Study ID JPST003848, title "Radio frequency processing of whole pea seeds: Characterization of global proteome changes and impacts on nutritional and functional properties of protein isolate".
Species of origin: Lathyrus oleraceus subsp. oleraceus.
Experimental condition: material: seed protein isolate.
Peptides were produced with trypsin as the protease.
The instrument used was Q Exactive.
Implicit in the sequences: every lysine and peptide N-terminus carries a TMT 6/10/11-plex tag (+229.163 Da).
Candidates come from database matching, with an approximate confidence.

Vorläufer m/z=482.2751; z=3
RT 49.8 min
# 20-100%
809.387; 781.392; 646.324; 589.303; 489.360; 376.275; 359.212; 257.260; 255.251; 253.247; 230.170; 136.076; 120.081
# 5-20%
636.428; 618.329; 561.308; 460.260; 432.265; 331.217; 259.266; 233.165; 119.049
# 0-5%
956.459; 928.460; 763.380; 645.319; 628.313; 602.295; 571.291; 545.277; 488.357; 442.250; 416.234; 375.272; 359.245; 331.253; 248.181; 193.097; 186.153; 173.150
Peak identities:
m/z 376.275: y(1) +K
m/z 489.360: y(2) +I
m/z 636.428: y(3) +F
m/z 359.212: b(1) +E
m/z 460.260: b(2) +T
m/z 589.303: b(3) +E
m/z 646.324: b(4) +G
m/z 809.387: b(5) +Y
m/z 956.459: b(6) +F
m/z 359.245: y(1)-NH3
m/z 442.250: b(2)-H2O
m/z 571.291: b(3)-H2O
m/z 628.313: b(4)-H2O
m/z 331.217: a(1)
m/z 432.265: a(2)
m/z 561.308: a(3)
m/z 618.329: a(4)
m/z 781.392: a(5)
m/z 928.460: a(6)
m/z 120.081: F immonium
m/z 136.076: Y immonium
m/z 230.170: cleaved tag
Call: ETEGYFIK (99%)
Mods: only the fixed ones | Formula: C62[13C]8H107N11[15N]2O19 | Mass error: +1.3 ppm | Intensity explained: 77% | Cleavages seen: 7 of 7 | Measured neutral mass: 1443.803 Da